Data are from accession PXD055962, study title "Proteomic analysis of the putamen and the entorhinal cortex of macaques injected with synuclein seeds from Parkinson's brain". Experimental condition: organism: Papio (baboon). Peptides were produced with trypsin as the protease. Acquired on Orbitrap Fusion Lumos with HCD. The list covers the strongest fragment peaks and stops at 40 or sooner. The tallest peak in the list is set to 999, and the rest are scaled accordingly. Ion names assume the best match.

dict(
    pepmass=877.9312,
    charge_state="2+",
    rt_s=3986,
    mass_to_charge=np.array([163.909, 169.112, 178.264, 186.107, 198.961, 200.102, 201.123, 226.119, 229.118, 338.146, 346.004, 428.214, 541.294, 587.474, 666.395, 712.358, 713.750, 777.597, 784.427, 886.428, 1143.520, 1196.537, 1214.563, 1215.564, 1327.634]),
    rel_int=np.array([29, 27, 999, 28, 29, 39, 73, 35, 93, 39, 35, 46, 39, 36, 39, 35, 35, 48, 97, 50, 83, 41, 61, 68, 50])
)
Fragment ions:
712.358 → y7
886.428 → y9 +SS
1143.520 → y11 +EQ
1214.563 → y12 +A
1327.634 → y13 +L
229.118 → b2 +DL
428.214 → b4 +AQ
541.294 → b5 +L
1215.564 → b12
1196.537 → y12-H2O
201.123 → a2
Best candidate: DLAQLAEQSSTAAELAH
Reliability: 0.90
Mods: none; Molecular formula: C73H119N21O29; Monoisotopic mass: 1753.8483 Da; Explained intensity: 30%; Bond coverage: 7 of 16; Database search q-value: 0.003; Protein: MAGUK p55 scaffold protein 2 (MPP2, A0A096P5Y8); Measured neutral mass: 1753.848 Da; Termini: one end was not made by the enzyme